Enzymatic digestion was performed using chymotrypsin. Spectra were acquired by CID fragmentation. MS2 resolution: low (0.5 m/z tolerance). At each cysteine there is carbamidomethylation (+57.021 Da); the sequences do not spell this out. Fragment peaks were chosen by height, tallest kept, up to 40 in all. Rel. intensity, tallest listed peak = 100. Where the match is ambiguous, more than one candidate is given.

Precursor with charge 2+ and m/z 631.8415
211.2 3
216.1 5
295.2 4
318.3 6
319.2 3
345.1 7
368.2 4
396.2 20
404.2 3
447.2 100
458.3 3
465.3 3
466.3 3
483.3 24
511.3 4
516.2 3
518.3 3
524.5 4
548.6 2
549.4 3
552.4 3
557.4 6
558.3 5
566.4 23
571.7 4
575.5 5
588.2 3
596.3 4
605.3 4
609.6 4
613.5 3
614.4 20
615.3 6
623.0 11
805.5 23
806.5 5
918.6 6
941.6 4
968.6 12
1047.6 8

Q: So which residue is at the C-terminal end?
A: The residue is leucine or isoleucine (L/I).

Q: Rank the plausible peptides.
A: SQELPREKYL (99%)

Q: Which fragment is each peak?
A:
- b2, 216.1
- y2, 295.2
- b3, 345.1
- b4, 458.3
- y8++, 524.5
- y4, 552.4
- b9++, 566.4
- precursor-H2O++, 623.0
- y6, 805.5
- y6 13C, 806.5
- y7, 918.6
- b8, 968.6
- y8, 1047.6

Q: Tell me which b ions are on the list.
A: b2, b3, b4, b8 and b9.

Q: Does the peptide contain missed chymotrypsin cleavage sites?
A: 1, located after Y9.

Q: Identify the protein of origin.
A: Immunoglobulin alpha-2 heavy chain (P0DOX2), residues 370 to 379 (shared; other genes: 2).

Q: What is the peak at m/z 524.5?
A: Peak at m/z 524.5, assigned y8++: the last 8 residues (ELPREKYL), charge 2+.